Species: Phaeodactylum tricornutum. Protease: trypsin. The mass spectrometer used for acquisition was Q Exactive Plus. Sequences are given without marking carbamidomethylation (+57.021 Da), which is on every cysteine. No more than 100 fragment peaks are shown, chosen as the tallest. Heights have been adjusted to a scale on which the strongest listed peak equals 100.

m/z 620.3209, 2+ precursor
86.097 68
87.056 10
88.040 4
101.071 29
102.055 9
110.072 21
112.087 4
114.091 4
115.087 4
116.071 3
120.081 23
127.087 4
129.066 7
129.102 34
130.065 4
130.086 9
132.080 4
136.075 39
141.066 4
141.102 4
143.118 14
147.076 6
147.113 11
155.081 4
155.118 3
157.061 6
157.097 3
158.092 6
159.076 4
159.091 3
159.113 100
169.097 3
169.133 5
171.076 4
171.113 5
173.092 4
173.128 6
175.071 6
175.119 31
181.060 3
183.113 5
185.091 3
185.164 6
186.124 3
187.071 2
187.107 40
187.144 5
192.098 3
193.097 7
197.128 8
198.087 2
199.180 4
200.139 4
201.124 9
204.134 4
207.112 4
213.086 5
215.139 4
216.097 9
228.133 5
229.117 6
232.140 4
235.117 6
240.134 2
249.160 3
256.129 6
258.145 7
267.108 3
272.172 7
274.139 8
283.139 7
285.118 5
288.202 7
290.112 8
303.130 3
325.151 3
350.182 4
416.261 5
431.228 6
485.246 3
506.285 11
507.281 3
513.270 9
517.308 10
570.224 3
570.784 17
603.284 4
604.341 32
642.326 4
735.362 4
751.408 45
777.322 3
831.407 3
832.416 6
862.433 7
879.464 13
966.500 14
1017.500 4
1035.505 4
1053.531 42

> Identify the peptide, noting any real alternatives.
SVSSQFSTQLR (confidence 99%)

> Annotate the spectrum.
159.11: a2+; 86.10: immonium L/I; 751.41: y6+; 1053.53: y9+; 187.11: b2+; 604.34: y5+; 175.12: y1+; 101.07: immonium Q; 120.08: immonium F; 966.50: y8+; 879.46: y7+; 517.31: y4+; 216.10: internal-SQ; 274.14: b3+; 288.20: y2+; 862.43: y7-NH3+; 256.13: b3-H2O+; 431.23: y7-H2O++; 175.07: internal-SS; 157.06: internal-SS-H2O; 147.08: internal-SS-CO; 158.09: y1-NH3+; 285.12: internal-SSQ-H2O; 416.26: y3+; 112.09: immonium R-NH3; 303.13: internal-SSQ; 169.10: b2-H2O+; 198.09: internal-SQ-H2O

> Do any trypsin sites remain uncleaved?
There are none.

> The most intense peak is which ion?
What appears at m/z 159.113 is a2+, namely the first 2 residues (SV), charge 1+, minus CO.

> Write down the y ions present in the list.
y1, y2, y3, y4, y5, y6, y7, y8 and y9.